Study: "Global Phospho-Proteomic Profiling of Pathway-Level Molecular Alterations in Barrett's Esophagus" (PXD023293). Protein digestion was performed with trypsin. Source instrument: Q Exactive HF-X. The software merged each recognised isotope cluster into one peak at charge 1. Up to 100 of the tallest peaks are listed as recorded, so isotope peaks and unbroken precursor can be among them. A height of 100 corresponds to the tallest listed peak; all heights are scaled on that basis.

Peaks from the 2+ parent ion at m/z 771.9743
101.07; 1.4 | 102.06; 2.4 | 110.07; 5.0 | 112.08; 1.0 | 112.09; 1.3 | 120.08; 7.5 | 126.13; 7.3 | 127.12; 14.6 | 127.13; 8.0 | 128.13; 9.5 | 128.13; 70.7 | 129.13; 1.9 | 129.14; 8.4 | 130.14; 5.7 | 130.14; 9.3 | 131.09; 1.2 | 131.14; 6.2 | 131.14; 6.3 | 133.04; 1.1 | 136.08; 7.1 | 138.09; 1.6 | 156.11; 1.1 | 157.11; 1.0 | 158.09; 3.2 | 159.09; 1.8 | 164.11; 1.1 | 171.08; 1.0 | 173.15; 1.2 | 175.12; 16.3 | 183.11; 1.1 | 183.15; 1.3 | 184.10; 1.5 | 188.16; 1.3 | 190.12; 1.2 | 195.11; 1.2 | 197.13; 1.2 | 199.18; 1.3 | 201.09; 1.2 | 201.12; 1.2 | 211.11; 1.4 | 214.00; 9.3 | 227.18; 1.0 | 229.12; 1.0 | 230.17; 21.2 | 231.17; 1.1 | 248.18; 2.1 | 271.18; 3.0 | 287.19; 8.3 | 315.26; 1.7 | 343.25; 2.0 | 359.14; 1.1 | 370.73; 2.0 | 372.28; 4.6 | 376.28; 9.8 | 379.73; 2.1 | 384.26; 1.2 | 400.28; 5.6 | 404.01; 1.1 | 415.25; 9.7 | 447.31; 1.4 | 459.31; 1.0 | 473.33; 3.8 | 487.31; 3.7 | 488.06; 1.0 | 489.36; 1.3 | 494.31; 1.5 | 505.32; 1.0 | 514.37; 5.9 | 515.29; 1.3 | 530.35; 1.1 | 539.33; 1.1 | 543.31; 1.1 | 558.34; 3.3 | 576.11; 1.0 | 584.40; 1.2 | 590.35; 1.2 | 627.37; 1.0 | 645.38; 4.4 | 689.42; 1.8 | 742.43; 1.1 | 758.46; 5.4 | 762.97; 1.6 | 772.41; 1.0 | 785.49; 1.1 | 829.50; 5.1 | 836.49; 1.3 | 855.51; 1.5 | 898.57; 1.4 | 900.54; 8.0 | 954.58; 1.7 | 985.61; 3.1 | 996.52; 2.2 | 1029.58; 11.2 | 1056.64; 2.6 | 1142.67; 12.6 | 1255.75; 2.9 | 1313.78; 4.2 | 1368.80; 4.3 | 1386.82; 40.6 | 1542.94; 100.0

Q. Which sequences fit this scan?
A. {"(+229.16)-GLSASLAAELLLR": "very high, 99%"}

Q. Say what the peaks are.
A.
immonium E 102.06
immonium R-17 112.09
tag reporter 126.13
tag reporter 127.12
tag reporter 127.13
tag reporter 128.13
tag reporter 128.13
tag reporter 129.13
tag reporter 129.14
tag reporter 130.14
tag reporter 130.14
tag reporter 131.14
tag reporter 131.14
y1-18 157.11
y1-17 158.09
y1 175.12
tag ion 230.17
tag ion 13C 231.17
y2-17 271.18
b1 287.19
a2 372.28
y3-17 384.26
b2 400.28
a3 459.31
b3 487.31
y4 514.37
a4 530.35
b4 558.34
b5-18 627.37
b5 645.38
b6 758.46
precursor-18^2+ 762.97
y7 785.49
b7 829.50
y8 898.57
b8 900.54
y9 985.61
b9 1029.58
y10 1056.64
b10 1142.67
b11 1255.75
precursor 1542.94

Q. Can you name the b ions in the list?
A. b1, b2, b3, b4, b5, b6, b7, b8, b9, b10 and b11.

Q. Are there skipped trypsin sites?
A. No.